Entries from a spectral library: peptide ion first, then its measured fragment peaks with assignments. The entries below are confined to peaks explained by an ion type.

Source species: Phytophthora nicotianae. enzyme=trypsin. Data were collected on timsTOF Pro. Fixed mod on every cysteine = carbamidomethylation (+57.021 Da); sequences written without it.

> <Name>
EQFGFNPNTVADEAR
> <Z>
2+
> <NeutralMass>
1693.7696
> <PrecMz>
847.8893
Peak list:
• m_z:258.109, intensity:2, assignment:b2
• m_z:387.171, intensity:5, assignment:b3-H2O
• m_z:444.190, intensity:4, assignment:b4-H2O
• m_z:462.205, intensity:2, assignment:b4
• m_z:490.224, intensity:5, assignment:y4
• m_z:561.264, intensity:10, assignment:y5
• m_z:581.275, intensity:7, assignment:a5
• m_z:591.252, intensity:3, assignment:b5-H2O
• m_z:609.265, intensity:5, assignment:b5
• m_z:660.331, intensity:6, assignment:y6
• m_z:695.313, intensity:2, assignment:a6
• m_z:705.304, intensity:3, assignment:b6-H2O
• m_z:706.288, intensity:8, assignment:b6-NH3
• m_z:710.822, intensity:2, assignment:y13-NH3++
• m_z:723.313, intensity:19, assignment:b6
• m_z:761.385, intensity:4, assignment:y7
• m_z:783.368, intensity:2, assignment:y14++
• m_z:839.381, intensity:2, assignment:precursor-NH3++
• m_z:875.433, intensity:4, assignment:y8
• m_z:955.445, intensity:3, assignment:y9-NH3
• m_z:972.476, intensity:58, assignment:y9
• m_z:1086.523, intensity:27, assignment:y10
• m_z:1233.588, intensity:3, assignment:y11
• m_z:1290.620, intensity:6, assignment:y12
• m_z:1437.682, intensity:19, assignment:y13
• m_z:1694.782, intensity:100, assignment:precursor
END
Match probability: 99%

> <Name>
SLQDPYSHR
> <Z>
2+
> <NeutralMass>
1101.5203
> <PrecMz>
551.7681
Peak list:
• m_z:312.183, intensity:2, assignment:y2
• m_z:329.181, intensity:2, assignment:b3
• m_z:399.206, intensity:3, assignment:y3
• m_z:442.702, intensity:3, assignment:y7-H2O++
• m_z:508.257, intensity:5, assignment:y8++
• m_z:562.276, intensity:7, assignment:y4
• m_z:641.322, intensity:1, assignment:y5-H2O
• m_z:642.300, intensity:3, assignment:y5-NH3
• m_z:659.327, intensity:100, assignment:y5
• m_z:756.343, intensity:1, assignment:y6-H2O
• m_z:774.353, intensity:53, assignment:y6
• m_z:884.393, intensity:2, assignment:y7-H2O
• m_z:885.391, intensity:15, assignment:y7-NH3
• m_z:902.413, intensity:54, assignment:y7
• m_z:1102.528, intensity:72, assignment:precursor
END
Match probability: 99%